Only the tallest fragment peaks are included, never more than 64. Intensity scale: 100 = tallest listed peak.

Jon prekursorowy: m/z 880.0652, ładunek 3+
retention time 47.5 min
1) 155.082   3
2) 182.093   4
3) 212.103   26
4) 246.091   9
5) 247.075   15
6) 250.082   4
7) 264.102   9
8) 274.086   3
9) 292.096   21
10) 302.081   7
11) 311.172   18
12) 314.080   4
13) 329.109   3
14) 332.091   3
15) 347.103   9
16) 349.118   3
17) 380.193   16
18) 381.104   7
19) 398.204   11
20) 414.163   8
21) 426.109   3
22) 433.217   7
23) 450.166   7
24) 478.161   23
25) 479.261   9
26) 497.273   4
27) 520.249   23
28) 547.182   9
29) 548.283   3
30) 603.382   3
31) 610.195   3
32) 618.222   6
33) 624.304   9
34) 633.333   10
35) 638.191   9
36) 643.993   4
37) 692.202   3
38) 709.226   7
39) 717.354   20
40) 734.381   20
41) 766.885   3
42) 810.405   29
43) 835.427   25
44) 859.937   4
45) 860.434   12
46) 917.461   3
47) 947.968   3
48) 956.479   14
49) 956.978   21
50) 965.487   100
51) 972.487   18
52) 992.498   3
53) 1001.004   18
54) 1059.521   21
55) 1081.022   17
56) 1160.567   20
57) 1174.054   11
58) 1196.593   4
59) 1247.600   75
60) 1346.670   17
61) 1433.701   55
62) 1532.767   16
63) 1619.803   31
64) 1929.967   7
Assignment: (+57.02)-M(+15.99)SGEC(+57.02)APNVSVSVSTSHTTISGGGSR (70%)
Observed mass: 2637.174 Da
Matched peaks: 433.217 = y5; 520.249 = y6; 633.333 = y7; 734.381 = y8; 835.427 = y9; 972.487 = y10; 1059.521 = y11; 1160.567 = y12; 1247.600 = y13; 624.304 = y13^2+; 1346.670 = y14; 1433.701 = y15; 717.354 = y15^2+; 1532.767 = y16; 766.885 = y16^2+; 1619.803 = y17; 810.405 = y17^2+; 859.937 = y18^2+; 1929.967 = y20; 965.487 = y20^2+; 1001.004 = y21^2+; 1081.022 = y22^2+; 1174.054 = y24^2+; 292.096 = b2; 349.118 = b3; 478.161 = b4; 638.191 = b5; 709.226 = b6; 956.479 = y20-H2O^2+; 956.978 = y20-NH3^2+; 992.498 = y21-NH3^2+; 274.086 = b2-H2O; 414.163 = b4-CH4SO; 264.102 = a2; 450.166 = a4; 610.195 = a5; 212.103 = internal PN; 311.172 = internal PNV; 347.103 = internal GEC(+57.02); 398.204 = internal PNVS; 497.273 = internal PNVSV

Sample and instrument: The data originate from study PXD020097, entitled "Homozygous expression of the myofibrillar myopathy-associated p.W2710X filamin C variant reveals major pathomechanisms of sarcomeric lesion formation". Source organism: Mus musculus. Sample conditions: material: soleus muscle fiber sarcoplasm, laser-microdissected; extract: tryptic digest. Proteolysis: trypsin. Acquisition instrument: Q Exactive.